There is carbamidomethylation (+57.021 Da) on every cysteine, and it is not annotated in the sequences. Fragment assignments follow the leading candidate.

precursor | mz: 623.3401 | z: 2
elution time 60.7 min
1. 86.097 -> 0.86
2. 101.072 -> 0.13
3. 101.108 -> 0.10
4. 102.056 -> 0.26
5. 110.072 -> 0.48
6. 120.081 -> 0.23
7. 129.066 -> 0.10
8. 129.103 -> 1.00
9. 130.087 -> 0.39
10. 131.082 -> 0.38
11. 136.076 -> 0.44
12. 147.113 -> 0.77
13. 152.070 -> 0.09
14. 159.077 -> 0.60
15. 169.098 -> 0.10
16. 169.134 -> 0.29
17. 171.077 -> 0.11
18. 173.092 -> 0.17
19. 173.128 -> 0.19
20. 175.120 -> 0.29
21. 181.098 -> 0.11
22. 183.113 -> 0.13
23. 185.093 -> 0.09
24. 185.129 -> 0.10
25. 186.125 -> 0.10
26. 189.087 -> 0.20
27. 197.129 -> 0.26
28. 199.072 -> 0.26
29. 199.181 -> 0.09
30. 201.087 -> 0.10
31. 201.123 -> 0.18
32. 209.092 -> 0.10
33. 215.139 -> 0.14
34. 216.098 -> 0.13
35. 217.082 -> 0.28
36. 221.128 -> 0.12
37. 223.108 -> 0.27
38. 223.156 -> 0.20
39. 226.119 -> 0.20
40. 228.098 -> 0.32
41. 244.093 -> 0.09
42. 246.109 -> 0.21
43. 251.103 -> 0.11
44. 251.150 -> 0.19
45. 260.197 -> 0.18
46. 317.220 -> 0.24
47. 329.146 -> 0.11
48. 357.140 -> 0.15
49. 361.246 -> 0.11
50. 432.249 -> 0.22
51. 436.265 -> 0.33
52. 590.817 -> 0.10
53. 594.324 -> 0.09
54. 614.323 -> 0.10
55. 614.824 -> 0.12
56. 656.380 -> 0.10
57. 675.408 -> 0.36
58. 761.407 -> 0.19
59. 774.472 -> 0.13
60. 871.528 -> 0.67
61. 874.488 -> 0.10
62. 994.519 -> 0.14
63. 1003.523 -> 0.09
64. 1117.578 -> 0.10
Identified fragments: 86.097 (imm L/I); 101.108 (a1); 102.056 (imm E); 129.103 (y1-H2O); 130.087 (y1-NH3); 147.113 (y1); 226.119 (b2-NH3); 260.197 (y2); 317.220 (y3); 432.249 (y4); 614.824 (p-NH3^2+); 761.407 (y7); 874.488 (y8); 1003.523 (y9); 1117.578 (y10)
Leading candidate: KNEISIEN(+0.98)GLK
How sure: very high
Precursor error: +3.5 ppm
Intensity explained: 33%
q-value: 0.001
Neutral mass: 1244.666 Da
Order not fixed by the main ion series: S5-E7

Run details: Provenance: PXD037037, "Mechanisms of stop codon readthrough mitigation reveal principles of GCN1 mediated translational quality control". Organisms in this study: Caenorhabditis elegans and Homo sapiens. Peptides were produced with trypsin as the protease. Instrument = Q Exactive HF; fragmentation = HCD.